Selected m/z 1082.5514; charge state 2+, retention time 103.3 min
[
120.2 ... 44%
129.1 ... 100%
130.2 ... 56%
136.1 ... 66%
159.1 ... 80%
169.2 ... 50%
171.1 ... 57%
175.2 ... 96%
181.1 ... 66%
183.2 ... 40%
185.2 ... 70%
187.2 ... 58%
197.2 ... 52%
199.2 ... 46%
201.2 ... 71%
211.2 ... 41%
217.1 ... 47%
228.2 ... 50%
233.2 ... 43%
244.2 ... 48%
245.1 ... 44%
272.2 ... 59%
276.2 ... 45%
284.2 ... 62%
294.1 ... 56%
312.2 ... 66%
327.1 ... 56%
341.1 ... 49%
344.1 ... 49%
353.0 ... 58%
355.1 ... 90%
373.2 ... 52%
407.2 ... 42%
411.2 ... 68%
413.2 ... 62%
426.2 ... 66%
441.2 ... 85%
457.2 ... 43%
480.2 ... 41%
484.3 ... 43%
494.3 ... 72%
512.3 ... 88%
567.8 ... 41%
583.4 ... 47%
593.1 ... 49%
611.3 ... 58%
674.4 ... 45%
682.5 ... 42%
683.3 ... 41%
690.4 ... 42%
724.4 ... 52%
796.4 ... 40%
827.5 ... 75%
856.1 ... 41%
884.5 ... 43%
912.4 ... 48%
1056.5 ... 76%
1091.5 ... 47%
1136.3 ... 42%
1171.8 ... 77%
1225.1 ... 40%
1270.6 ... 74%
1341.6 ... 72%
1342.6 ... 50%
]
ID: VLPTLEAVAVDSAAGSFETMR
How sure: 0.99
Could also be: -
Modified residues: none
Monoisotopic mass: 2163.0882 Da
Precursor mass error: +0.0 ppm
Intensity explained: 20%
Backbone bonds with an ion: 8 of 20
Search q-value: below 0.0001
Source protein: Modulator of DNA gyrase (MSMEG_4464, A0R0P9)
Location: 187-207
Order taken from the database: V1-T4, L5-A7, V10-D11, S12-A14, G15-E18, T19-M20
Marked peaks: y_1 +R at 175.2 | y_3 +TM at 407.2 | y_7 at 827.5 | y_10 +SAA at 1056.5 | y_12 +VD at 1270.6 | y_13 +A at 1341.6 | b_4 at 411.2 | b_7 +LEA at 724.4 | a_2 at 185.2 | immonium F at 120.2 | y_13 M+1 at 1342.6

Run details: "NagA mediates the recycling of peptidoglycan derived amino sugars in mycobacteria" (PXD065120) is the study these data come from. The sample comes from Mycolicibacterium smegmatis. The sample: material: whole cells; medium: Middlebrook 7H9; time: mid-exponential phase (OD600 0.8); genotype: wild type. The digesting enzyme was trypsin. The experiment used Orbitrap Fusion as its mass spectrometer. Low-resolution MS/MS; allow 0.5 m/z on fragment masses.